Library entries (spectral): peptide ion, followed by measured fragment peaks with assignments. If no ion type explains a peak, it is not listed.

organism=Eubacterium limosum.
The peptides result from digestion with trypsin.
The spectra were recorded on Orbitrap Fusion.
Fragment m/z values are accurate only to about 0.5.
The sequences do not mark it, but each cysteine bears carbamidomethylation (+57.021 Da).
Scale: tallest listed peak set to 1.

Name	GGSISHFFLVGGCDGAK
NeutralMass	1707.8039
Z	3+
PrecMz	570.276
ProductMz    intensity    assignment
332.8        0.09         y(7)(2+)
382.3        0.36         y(8)(2+)
464.9        0.09         b(9)-18(2+)
473.8        0.23         b(9)(2+)
514.4        0.24         b(10)-18(2+)
523.4        1.00         b(10)(2+)
542.8        0.08         b(11)-18(2+)
550.1        0.10         y(5)
551.0        0.02         y(5) isotope
551.8        0.23         b(11)(2+)
607.3        0.23         y(6)
608.3        0.07         y(6) isotope
664.2        0.72         y(7)
665.2        0.22         y(7) isotope
763.3        0.12         y(8)
764.3        0.05         y(8) isotope
833.3        0.04         b(8)
834.3        0.03         b(8) isotope
876.4        0.02         y(9)
946.4        0.17         b(9)
947.4        0.09         b(9) isotope
1045.5       0.03         b(10)
Posterior probability: 0.99

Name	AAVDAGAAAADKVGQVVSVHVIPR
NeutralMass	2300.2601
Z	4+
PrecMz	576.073
ProductMz    intensity    assignment
242.1        0.02         b(3)
428.1        0.03         b(5)
535.6        0.09         y(15)(3+)
556.2        0.05         b(7)
567.5        0.04         y(10)(2+)
596.0        0.07         y(11)(2+)
625.6        0.34         y(19)(3+)
645.6        0.02         y(12)(2+)
649.2        0.20         y(20)(3+) or b(15)(2+)
687.7        0.76         y(21)(3+)
720.7        1.00         y(22)(3+) or y(6)
Posterior probability: 0.99